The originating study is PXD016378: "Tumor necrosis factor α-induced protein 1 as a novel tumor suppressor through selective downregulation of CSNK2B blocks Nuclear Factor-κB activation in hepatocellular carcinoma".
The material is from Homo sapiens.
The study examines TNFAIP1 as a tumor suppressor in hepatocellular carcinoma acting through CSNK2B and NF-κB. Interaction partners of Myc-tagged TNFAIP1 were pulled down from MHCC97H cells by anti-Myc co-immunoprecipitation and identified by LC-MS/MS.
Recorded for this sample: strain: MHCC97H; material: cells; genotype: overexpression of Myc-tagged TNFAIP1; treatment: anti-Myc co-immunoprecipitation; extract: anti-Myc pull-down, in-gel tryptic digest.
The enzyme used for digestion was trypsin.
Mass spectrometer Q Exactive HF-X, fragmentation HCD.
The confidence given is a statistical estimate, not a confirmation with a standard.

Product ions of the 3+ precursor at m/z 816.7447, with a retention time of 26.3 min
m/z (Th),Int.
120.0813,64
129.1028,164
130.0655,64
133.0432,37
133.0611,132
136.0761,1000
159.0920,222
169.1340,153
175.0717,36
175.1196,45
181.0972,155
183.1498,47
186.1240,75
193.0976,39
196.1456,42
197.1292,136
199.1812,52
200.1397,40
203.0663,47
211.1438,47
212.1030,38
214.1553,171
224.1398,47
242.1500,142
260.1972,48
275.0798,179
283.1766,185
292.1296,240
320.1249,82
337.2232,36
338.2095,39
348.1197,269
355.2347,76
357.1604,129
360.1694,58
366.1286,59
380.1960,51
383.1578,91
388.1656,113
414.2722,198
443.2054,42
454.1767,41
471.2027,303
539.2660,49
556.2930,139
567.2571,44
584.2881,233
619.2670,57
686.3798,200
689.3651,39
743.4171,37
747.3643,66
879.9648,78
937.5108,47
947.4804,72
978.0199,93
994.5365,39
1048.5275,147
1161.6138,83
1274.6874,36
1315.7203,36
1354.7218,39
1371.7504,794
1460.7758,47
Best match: DSYQPVC[Carbamidomethyl]NIPIITSLKEE[Carbamidomethyl]ER, long shot; DSYQPVC[Carbamidomethyl]NIPIITSLKE[Carbamidomethyl]EER, long shot; DSYQPVC[Carbamidomethyl]NIPIITSLKEEE[Carbamidomethyl]R, long shot
These differ only in where the modification sits.
From protein: BTB/POZ domain-containing adapter for CUL3-mediated RhoA degradation protein 2 (TNFAIP1, Q13829)
Residues: 129-148
Labelled peaks (first sequence):
| m/z | ion |
|---|---|
| 175.1196 | y1 |
| 619.2670 | y4 |
| 747.3643 | y5 |
| 947.4804 | y7 |
| 1048.5275 | y8 |
| 1161.6138 | y9 |
| 1274.6874 | y10 |
| 1371.7504 | y11 |
| 686.3798 | y11²⁺ |
| 879.9648 | y14²⁺ |
| 978.0199 | y16²⁺ |
| 203.0663 | b2 |
| 366.1286 | b3 |
| 1354.7218 | y11-NH3 |
| 348.1197 | b3-H2O |
| 175.0717 | a2 |
| 169.1340 | PV-CO internal |
| 183.1498 | IP-CO internal |
| 197.1292 | PV internal |
| 211.1438 | IP internal |
| 275.0798 | C[Carbamidomethyl]N internal |
| 292.1296 | YQ internal |
| 357.1604 | PVC[Carbamidomethyl] internal |
| 388.1656 | C[Carbamidomethyl]NI internal |
| 471.2027 | PVC[Carbamidomethyl]N internal |
| 584.2881 | PVC[Carbamidomethyl]NI internal |
| 133.0432 | imm C(cam) |
| 136.0761 | imm Y |